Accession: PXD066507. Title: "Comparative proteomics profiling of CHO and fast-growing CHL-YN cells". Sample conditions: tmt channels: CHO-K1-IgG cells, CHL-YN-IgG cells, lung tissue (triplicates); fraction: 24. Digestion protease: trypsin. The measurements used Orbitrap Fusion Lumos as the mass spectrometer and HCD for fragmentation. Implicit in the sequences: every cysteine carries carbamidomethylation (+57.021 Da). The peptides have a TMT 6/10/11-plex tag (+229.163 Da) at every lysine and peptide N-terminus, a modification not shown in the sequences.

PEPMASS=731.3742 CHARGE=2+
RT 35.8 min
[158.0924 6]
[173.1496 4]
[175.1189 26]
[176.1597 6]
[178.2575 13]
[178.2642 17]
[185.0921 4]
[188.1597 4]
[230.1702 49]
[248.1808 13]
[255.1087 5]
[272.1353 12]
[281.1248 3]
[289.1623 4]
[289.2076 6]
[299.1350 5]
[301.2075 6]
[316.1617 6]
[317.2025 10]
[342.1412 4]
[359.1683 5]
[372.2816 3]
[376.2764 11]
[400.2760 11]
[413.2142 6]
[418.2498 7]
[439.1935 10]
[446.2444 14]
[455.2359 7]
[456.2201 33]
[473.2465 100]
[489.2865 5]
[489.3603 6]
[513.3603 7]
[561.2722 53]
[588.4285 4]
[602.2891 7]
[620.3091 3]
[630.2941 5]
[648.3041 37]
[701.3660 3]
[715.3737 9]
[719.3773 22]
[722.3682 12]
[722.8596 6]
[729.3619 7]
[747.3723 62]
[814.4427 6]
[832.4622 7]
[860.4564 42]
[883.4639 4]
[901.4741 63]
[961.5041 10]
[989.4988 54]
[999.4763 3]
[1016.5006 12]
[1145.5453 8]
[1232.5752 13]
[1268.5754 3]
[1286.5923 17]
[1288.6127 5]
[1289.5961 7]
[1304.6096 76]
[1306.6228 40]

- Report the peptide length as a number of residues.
  Length: 11 residues.

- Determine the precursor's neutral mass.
  Evaluating 2 × (m/z − 1.00728) gives 1460.734 Da.

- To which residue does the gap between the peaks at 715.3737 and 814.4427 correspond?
  The separation is 99.0690, consistent with valine (V) at residue mass 99.0684.

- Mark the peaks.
  175.1189: y1 +R, 289.1623: y2 +N, 473.2465: y4 +PS, 602.2891: y5 +E, 715.3737: y6 +L, 814.4427: y7 +V, 901.4741: y8 +S, 1016.5006: y9 +D, 1145.5453: y10 +E, 317.2025: b1 +S, 446.2444: b2 +E, 561.2722: b3 +D, 648.3041: b4 +S, 747.3723: b5 +V, 860.4564: b6 +L, 989.4988: b7 +E, 158.0924: y1-NH3, 272.1353: y2-NH3, 359.1683: y3-NH3, 455.2359: y4-H2O, 456.2201: y4-NH3, 883.4639: y8-H2O, 999.4763: y9-NH3, 630.2941: b4-H2O, 729.3619: b5-H2O, 289.2076: a1, 418.2498: a2, 620.3091: a4, 719.3773: a5, 832.4622: a6, 961.5041: a7, 722.3682: parent-H2O++, 722.8596: parent-NH3++, 185.0921: int PS, 281.1248: int PSN-H2O, 299.1350: int PSN, 230.1702: whole tag

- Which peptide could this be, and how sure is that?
  SEDSVLEPSNR
Estimated confidence: 99%

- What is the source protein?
  Collagen alpha-5(VI) chain (I79_003253, G3GZJ0), residues 2116 to 2126 (not unique: other genes encoding it, 3).

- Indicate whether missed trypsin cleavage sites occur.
  None were missed.